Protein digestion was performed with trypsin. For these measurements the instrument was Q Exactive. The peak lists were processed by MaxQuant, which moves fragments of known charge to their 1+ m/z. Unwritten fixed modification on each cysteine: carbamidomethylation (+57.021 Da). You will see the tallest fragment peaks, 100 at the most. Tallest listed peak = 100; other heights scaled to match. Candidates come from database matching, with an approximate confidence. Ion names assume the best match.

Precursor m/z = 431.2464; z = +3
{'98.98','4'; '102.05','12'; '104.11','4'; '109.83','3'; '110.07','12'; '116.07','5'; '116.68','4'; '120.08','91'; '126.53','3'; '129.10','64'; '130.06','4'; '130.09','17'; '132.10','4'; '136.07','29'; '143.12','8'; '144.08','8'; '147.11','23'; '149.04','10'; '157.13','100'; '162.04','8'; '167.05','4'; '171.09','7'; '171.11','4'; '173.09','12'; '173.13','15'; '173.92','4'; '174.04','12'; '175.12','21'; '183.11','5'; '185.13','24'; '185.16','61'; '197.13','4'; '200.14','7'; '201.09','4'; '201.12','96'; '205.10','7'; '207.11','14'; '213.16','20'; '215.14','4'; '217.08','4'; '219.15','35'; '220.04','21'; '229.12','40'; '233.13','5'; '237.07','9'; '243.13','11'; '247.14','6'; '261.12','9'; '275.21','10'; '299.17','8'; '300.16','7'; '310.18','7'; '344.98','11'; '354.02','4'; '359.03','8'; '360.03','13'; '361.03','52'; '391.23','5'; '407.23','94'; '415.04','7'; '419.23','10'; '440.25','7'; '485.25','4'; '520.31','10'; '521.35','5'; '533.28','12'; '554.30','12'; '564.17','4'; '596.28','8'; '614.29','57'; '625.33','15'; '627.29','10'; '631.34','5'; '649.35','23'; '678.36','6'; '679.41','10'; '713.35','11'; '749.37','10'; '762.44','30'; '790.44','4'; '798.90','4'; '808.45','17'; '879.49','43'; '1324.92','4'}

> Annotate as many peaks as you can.
147.11: y1 +K | 275.21: y2 +K | 521.35: y4 +FV | 679.41: y6 +SA | 808.45: y7 +E | 879.49: y8 +A | 440.25: y8(2+) | 554.30: y10(2+) +DL | 185.13: b2 +AI | 300.16: b3 +D | 129.10: y1-H2O | 130.09: y1-NH3 | 790.44: y7-H2O | 157.13: a2 | 102.05: immonium E | 120.08: immonium F

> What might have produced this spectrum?
AIDLAESAFVKK (very strong)

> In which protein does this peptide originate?
Anthranilate synthase alpha subunit 1, chloroplastic (ASA1, P32068), residues 584 to 595 (shared; other genes: 3).

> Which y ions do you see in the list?
y1, y2, y4, y6, y7, y8 and y10.

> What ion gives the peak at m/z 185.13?
m/z 185.13 is assigned as b2, that is, the first 2 residues (AI), charge 1+.